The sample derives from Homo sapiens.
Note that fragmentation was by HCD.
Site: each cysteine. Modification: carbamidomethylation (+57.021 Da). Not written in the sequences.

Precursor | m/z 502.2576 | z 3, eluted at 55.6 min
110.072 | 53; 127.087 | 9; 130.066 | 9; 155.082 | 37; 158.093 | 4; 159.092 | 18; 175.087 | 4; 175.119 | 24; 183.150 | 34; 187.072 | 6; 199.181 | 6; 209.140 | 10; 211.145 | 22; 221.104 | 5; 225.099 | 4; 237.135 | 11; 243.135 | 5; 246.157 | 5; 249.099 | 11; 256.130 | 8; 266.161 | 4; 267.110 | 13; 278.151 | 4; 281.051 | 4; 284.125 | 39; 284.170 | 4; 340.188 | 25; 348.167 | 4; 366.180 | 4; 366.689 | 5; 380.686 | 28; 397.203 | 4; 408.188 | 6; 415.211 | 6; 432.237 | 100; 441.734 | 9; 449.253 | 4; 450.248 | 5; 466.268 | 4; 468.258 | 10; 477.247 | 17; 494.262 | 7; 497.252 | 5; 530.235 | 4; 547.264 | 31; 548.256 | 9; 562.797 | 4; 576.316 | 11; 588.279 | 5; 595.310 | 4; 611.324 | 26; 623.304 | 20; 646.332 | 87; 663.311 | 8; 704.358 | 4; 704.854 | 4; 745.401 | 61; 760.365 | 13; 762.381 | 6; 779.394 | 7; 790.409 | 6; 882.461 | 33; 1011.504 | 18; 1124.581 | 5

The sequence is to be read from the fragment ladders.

Precursor m/z 502.2576 at 3+ works out to 1503.751 Da neutral mass.

y fragments, read from the C-terminus, starting with one water and one proton (19.018):
y1 175.119: +156.101 = R
y2 246.157: +71.038 = A
y3 432.237: +186.080 = W
y4 547.264: +115.027 = D
y5 646.332: +99.068 = V
y6 745.401: +99.069 = V
y7 882.461: +137.060 = H
y8 1011.504: +129.043 = E
y9 1124.581: +113.077 = L/I
From the final y ion to the full peptide (MH+): 380.18 = a gap (residues unknown)

b ladder, read from the N-terminal end, beginning with a proton (1.007):
b2 155.082: +154.075 = maybe G + P; order not shown
b3 284.125: +129.043 = E
b5 494.262: +210.137 = maybe L/I + P; order not shown
b6 623.304: +129.042 = E
b7 760.365: +137.061 = H

b 284.125 plus y 1124.581 differs from the neutral mass plus two protons by 97.06 = P

What the steps support is [gap 154.075]EPLEHVVDWAR; they leave the rest open. L stands for leucine or isoleucine, which have the same mass.

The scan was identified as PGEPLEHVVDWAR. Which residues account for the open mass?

PG accounts for the 154.075 gap (calc. 154.074).
The peptide's calculated mass is 1503.747 Da.

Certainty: confident, 99%
Fragment ions: 175.119 (y1); 246.157 (y2); 432.237 (y3); 547.264 (y4); 646.332 (y5); 745.401 (y6); 882.461 (y7); 441.734 (y7++); 1011.504 (y8); 1124.581 (y9); 562.797 (y9++); 611.324 (y10++); 704.358 (y12++); 155.082 (b2); 284.125 (b3); 494.262 (b5); 623.304 (b6); 760.365 (b7); 380.686 (b7++); 158.093 (y1-NH3); 415.211 (y3-NH3); 530.235 (y4-NH3); 497.252 (y8-H2O++); 127.087 (a2); 256.130 (a3); 466.268 (a5); 595.310 (a6); 183.150 (PL-CO internal); 187.072 (GE internal); 209.140 (HV-CO internal); 211.145 (PL internal); 237.135 (HV internal); 243.135 (LE internal); 249.099 (EH-H2O internal); 267.110 (EH internal); 340.188 (EPL internal); 348.167 (EHV-H2O internal); 366.180 (EHV internal); 477.247 (PLEH internal); 576.316 (PLEHV internal); 110.072 (imm(H)); 159.092 (imm(W)); 704.854 (y12++ iso1)